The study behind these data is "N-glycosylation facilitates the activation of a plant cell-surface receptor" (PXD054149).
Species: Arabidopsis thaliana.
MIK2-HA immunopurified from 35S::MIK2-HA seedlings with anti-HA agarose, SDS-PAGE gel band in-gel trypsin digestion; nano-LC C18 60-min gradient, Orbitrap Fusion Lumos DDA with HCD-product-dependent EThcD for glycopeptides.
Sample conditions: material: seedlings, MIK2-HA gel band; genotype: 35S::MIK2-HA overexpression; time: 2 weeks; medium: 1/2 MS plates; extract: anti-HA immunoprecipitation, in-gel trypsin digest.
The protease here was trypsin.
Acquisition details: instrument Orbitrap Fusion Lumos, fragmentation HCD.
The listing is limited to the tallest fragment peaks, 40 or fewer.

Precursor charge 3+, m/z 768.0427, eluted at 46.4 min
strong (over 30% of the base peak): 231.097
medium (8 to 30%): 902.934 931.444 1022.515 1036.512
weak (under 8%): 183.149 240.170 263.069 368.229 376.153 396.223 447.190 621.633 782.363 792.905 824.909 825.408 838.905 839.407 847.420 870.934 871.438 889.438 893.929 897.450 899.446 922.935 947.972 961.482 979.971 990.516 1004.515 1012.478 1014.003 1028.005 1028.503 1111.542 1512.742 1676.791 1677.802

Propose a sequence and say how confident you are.
DM(ox)LALTHVDVSHNNLQGPIPD
Certainty: confident, 99%
Other possibilities: -

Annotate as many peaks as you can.
231.097 y2, 263.069 b2, 376.153 b3, 396.223 int LQGP, 447.190 b4, 782.363 b14++, 838.905 b15++, 839.407 b15++ 13C, 893.929 b16-H2O++, 897.450 b8, 902.934 b16++, 922.935 b17-NH3++, 931.444 b17++, 979.971 b18++, 1012.478 b9, 1028.005 b19-NH3++, 1028.503 b19-NH3++ 13C, 1036.512 b19++, 1111.542 b10, 1676.791 b15, 1677.802 b15 13C

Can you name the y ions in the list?
y2.

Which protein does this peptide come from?
MDIS1-interacting receptor like kinase 2 (MIK2, Q8VZG8), residues 644 to 664 (not unique: other genes encoding it, 4).

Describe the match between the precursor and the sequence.
Since the calculated m/z is 768.0426, the error works out to +0.1 ppm.

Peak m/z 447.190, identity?
The ion at m/z 447.190 is b4, corresponding to the first 4 residues (DMLA), charge 1+.